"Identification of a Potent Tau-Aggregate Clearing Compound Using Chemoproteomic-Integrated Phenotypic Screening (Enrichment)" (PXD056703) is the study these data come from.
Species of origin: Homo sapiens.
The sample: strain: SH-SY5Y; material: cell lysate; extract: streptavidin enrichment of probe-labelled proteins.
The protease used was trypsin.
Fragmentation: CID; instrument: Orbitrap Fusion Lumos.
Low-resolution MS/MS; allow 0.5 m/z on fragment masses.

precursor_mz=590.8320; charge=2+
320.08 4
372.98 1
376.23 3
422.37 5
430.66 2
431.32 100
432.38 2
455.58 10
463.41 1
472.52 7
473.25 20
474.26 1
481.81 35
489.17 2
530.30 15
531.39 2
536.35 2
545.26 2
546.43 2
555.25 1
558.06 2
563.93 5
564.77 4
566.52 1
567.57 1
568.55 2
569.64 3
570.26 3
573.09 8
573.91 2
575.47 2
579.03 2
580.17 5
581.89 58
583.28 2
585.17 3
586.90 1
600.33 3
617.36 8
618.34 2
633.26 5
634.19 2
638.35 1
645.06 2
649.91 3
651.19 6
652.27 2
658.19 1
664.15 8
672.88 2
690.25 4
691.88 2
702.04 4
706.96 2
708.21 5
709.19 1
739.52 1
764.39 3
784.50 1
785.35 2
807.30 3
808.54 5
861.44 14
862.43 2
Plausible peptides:
  AFTPFSGPK[+229.1629] (99%)
Mods: a TMT 6/10/11-plex tag on K9
Molecular formula: C54[13C]4H86N11[15N]O14
Calculated monoisotopic mass: 1179.6491 Da
Error: +0.3 ppm
Share of listed intensity explained: 70%
Bonds covered: 7 of 8
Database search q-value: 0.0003
Protein: Xaa-Pro dipeptidase (PEPD, P12955)
Protein positions: 485-493
Organism: Homo sapiens
Measured neutral mass: 1179.649 Da
Ion assignments: 320.08 b3, 376.23 y1, 431.32 y6^2, 473.25 y2, 474.26 y2 isotope, 481.81 y7^2, 530.30 y3, 531.39 y3 isotope, 581.89 precursor-H2O^2, 600.33 y4-NH3, 617.36 y4, 618.34 y4 isotope, 633.26 b6-H2O, 634.19 b6-H2O isotope, 651.19 b6, 652.27 b6 isotope, 690.25 b7-H2O, 708.21 b7, 709.19 b7 isotope, 764.39 y5, 861.44 y6, 862.43 y6 isotope